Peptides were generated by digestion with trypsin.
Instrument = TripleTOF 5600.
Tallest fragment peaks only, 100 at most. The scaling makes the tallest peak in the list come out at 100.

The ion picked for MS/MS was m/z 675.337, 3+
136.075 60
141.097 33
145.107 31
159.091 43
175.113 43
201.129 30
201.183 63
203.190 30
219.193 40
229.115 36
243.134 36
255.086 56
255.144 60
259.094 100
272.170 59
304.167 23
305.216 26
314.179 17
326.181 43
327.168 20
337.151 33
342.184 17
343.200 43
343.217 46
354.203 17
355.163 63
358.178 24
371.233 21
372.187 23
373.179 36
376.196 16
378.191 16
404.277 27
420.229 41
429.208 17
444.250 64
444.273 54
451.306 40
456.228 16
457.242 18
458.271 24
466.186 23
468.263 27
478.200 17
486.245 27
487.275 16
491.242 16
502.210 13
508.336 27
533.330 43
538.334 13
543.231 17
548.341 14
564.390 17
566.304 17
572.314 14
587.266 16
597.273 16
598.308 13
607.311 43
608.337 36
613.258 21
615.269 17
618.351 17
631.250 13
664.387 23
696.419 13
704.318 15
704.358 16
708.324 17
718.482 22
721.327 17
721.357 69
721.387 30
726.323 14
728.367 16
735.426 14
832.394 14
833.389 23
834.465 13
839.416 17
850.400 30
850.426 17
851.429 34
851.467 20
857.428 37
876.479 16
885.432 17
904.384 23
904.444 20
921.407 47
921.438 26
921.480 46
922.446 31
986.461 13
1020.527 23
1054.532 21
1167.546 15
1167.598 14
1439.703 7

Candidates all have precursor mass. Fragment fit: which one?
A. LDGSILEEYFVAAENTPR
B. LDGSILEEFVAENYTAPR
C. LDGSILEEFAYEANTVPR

LDGSILEEFVAENYTAPR, choice B. Ion types: b and y; matched: 6 for A, 12 for B and 6 for C.

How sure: 99%
Matched peaks:
272.170	y2
444.250	y4
607.311	y5
304.167	y5(2+)
721.357	y6
850.400	y7
921.438	y8
1020.527	y9
1167.598	y10
229.115	b2
373.179	b4
486.245	b5
728.367	b7
857.428	b8
255.144	y2-NH3
326.181	y3-NH3
832.394	y7-H2O
833.389	y7-NH3
704.318	y12-H2O(2+)
355.163	b4-H2O
839.416	b8-H2O
986.461	b9-H2O
136.075	imm(Y)
922.446	y8 M+1